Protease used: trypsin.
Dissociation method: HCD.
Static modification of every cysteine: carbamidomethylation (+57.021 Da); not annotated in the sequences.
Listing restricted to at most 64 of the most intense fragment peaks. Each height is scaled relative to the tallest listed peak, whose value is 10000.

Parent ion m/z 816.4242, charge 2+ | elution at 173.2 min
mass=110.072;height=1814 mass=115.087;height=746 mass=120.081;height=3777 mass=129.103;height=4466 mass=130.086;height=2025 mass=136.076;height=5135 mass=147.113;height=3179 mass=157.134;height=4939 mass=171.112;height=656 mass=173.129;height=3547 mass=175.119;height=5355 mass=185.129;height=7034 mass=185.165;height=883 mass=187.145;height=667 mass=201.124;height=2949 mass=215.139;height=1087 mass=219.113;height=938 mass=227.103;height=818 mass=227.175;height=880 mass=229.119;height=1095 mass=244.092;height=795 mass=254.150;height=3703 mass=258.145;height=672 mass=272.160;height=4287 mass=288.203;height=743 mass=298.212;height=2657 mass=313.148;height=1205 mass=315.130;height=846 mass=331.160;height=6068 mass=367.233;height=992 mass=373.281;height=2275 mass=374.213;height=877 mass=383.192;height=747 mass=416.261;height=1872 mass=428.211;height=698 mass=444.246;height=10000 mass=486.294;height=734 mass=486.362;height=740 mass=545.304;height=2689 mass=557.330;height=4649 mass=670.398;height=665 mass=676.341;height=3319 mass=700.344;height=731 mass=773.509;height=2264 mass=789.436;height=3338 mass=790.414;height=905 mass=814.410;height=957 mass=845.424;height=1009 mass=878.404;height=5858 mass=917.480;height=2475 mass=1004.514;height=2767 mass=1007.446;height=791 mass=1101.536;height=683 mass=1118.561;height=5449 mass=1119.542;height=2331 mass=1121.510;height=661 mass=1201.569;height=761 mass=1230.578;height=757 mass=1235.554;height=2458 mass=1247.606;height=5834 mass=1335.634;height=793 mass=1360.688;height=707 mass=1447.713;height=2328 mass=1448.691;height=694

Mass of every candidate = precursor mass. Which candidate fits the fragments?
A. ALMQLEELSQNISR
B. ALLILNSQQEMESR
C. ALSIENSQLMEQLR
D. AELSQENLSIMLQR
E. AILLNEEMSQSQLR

Final answer: C, ALSIENSQLMEQLR. Number of matched b and y ions: 3 for A, 4 for B, 14 for C, 2 for D and 6 for E.

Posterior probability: 99%
Peaks accounted for:
| m/z | ion |
|---|---|
| 157.134 | a2 |
| 173.129 | internal LS-CO |
| 175.119 | y1 |
| 185.129 | b2 |
| 201.124 | internal LS |
| 244.092 | internal EN |
| 254.150 | b3-H2O |
| 272.160 | b3 |
| 288.203 | y2 |
| 367.233 | b4-H2O |
| 416.261 | y3 |
| 545.304 | y4 |
| 676.341 | y5 |
| 789.436 | y6 |
| 917.480 | y7 |
| 1004.514 | y8 |
| 1101.536 | y9-NH3 |
| 1118.561 | y9 |
| 1230.578 | y10-NH3 |
| 1247.606 | y10 |
| 1360.688 | y11 |
| 1447.713 | y12 |